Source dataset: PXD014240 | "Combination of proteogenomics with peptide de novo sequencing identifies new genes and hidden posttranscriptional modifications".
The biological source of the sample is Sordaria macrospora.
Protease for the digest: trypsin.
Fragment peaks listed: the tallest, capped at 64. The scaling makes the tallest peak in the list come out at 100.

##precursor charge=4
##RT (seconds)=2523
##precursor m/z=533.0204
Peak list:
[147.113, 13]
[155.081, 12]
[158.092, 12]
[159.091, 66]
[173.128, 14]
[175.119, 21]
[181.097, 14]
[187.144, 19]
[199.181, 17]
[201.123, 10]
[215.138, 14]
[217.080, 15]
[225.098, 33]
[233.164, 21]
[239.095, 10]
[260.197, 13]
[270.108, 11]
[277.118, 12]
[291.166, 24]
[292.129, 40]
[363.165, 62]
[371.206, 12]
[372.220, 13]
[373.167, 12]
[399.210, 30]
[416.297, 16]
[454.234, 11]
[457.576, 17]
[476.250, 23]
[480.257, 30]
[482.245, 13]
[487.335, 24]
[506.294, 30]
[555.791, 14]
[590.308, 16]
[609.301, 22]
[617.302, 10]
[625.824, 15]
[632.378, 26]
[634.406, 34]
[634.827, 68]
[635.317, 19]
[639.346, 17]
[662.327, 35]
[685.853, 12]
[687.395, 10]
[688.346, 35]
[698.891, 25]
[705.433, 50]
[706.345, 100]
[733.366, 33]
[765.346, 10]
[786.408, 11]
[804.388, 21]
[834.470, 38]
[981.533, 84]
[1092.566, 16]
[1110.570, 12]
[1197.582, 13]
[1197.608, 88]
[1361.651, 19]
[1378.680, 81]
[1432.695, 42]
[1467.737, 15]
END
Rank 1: YQALWAQASEFEAKSKSGK, 0.99
Molecular formula: C96H145N25O30; Precursor mass error: -3.0 ppm; Intensity explained: 44%; Protein match: Fruit body lectin homologue (tap1, Q50IV4); Location: 104-122; Species: Sordaria macrospora; Precursor neutral mass: 2128.052 Da
Assigned peaks:
m/z 1197.61: y11
m/z 981.53: y9
m/z 634.83: y12^2+
m/z 159.09: Imm-W
m/z 363.17: b3
m/z 292.13: b2
m/z 834.47: y8
m/z 662.33: b5
m/z 733.37: b6
m/z 506.29: y5
m/z 291.17: y3
m/z 476.25: b4
m/z 1092.57: y10-H2O
m/z 590.31: y11-H2O^2+
m/z 217.08: int(SE)
m/z 1467.74: y14
m/z 625.82: y12-H2O^2+
m/z 555.79: y10^2+
m/z 147.11: y1
m/z 371.21: int(ALW)
m/z 277.12: int(EF)
m/z 1110.57: y10